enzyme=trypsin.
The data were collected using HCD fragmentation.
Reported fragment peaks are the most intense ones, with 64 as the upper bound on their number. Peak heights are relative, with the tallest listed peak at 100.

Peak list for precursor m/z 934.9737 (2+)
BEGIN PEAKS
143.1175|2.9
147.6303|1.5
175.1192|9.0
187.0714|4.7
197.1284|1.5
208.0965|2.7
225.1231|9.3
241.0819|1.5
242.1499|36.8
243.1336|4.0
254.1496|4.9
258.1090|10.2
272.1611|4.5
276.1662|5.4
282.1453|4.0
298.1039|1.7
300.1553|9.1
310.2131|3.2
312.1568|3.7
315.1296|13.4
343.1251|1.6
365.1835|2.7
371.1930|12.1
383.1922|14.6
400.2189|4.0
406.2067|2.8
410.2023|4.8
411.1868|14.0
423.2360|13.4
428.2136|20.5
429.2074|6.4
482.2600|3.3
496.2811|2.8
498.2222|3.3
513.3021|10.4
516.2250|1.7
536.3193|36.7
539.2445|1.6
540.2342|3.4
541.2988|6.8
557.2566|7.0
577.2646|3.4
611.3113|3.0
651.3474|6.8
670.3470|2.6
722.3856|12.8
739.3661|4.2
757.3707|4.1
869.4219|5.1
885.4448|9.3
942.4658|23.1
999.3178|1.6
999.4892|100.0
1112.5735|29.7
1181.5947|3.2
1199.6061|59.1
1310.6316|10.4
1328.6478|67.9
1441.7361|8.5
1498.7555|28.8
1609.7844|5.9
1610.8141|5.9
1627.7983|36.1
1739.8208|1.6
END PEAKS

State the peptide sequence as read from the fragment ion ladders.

The 2+ precursor at m/z 934.9737 corresponds to a neutral mass of 1867.933 Da.

y ladder as read from the C-terminus, with water plus a proton (19.018) as the base:
y1 175.1192: +156.1014 = R
y2 276.1662: +101.0470 = T
y3 423.2360: +147.0698 = F
y4 536.3193: +113.0833 = L/I
y5 651.3474: +115.0281 = D
y6 722.3856: +71.0382 = A
y7 885.4448: +163.0592 = Y
y8 942.4658: +57.0210 = G
y9 999.4892: +57.0234 = G
y10 1112.5735: +113.0843 = L/I
y11 1199.6061: +87.0326 = S
y12 1328.6478: +129.0417 = E
y13 1441.7361: +113.0883 = L/I
y14 1498.7555: +57.0194 = G
y15 1627.7983: +129.0428 = E
Mass difference, last y ion to MH+: 241.14 = a gap, perhaps L/I + Q

b ladder from the N-terminus, baseline proton = 1.007:
b2 242.1499: +241.1426 = a gap, perhaps L/I + Q
b3 371.1930: +129.0431 = E
b4 428.2136: +57.0206 = G
b5 541.2988: +113.0852 = L/I
b6 670.3470: +129.0482 = E
b7 757.3707: +87.0237 = S

Together the steps give <gap 241.1426>EGLESLGGYADLFTR, with each open stretch written as its mass. I and L are not distinguished.

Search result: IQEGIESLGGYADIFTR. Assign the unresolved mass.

IQ accounts for the 241.1426 gap (calc. 241.143).
The whole peptide comes to 1867.932 Da, against 1867.933 measured.

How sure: 99%
Assignments: 175.12 [y_1] | 187.07 [int(EG)] | 225.12 [b_2-NH3] | 242.15 [b_2] | 243.13 [int(IE)] | 258.11 [int(QE)] | 276.17 [y_2] | 282.15 [int(EGI-H2O)] | 300.16 [int(EGI)] | 315.13 [int(QEG)] | 371.19 [b_3] | 400.22 [a_4] | 406.21 [y_3-NH3] | 410.20 [b_4-H2O] | 411.19 [b_4-NH3] | 423.24 [y_3] | 428.21 [b_4] | 513.30 [a_5] | 536.32 [y_4] | 541.30 [b_5] | 651.35 [y_5] | 670.35 [b_6] | 722.39 [y_6] | 739.37 [b_7-H2O] | 757.37 [b_7] | 869.42 [y_16-H2O 2+] | 885.44 [y_7] | 942.47 [y_8] | 999.49 [y_9] | 1112.57 [y_10] | 1181.59 [y_11-H2O] | 1199.61 [y_11] | 1310.63 [y_12-H2O] | 1328.65 [y_12] | 1441.74 [y_13] | 1498.76 [y_14] | 1609.78 [y_15-H2O] | 1627.80 [y_15]